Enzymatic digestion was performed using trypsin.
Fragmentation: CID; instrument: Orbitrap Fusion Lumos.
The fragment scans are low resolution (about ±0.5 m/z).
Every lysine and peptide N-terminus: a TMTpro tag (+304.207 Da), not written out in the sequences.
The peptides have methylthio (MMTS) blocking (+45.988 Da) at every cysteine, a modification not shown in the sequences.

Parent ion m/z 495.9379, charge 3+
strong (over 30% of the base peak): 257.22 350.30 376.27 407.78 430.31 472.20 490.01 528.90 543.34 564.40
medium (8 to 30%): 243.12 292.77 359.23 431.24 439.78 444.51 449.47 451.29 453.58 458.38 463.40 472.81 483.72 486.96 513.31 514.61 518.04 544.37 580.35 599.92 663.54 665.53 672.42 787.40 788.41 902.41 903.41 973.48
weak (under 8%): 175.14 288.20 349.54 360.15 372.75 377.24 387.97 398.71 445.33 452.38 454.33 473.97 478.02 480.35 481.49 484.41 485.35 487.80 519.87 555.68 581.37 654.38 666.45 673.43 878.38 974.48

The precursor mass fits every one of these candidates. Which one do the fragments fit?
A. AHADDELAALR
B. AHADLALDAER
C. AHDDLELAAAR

A. Tally of matched b and y ions: 22 for A, 13 for B and 8 for C.

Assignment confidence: almost certain, 99%
Assignments: 175.14 -> y1; 257.22 -> b2^2; 288.20 -> y2; 292.77 -> b3^2; 350.30 -> b4^2; 359.23 -> y3; 360.15 -> y3 isotope; 376.27 -> b1; 377.24 -> b1 isotope; 398.71 -> b5-H2O^2; 407.78 -> b5^2; 430.31 -> y4; 431.24 -> y4 isotope; 463.40 -> b6-H2O^2; 472.20 -> b6^2; 490.01 -> precursor-H2O^3; 513.31 -> b2; 519.87 -> b7-H2O^2; 528.90 -> b7^2; 543.34 -> y5; 544.37 -> y5 isotope; 564.40 -> b8^2; 599.92 -> b9^2; 654.38 -> y6-H2O; 672.42 -> y6; 673.43 -> y6 isotope; 787.40 -> y7; 788.41 -> y7 isotope; 902.41 -> y8; 903.41 -> y8 isotope; 973.48 -> y9; 974.48 -> y9 isotope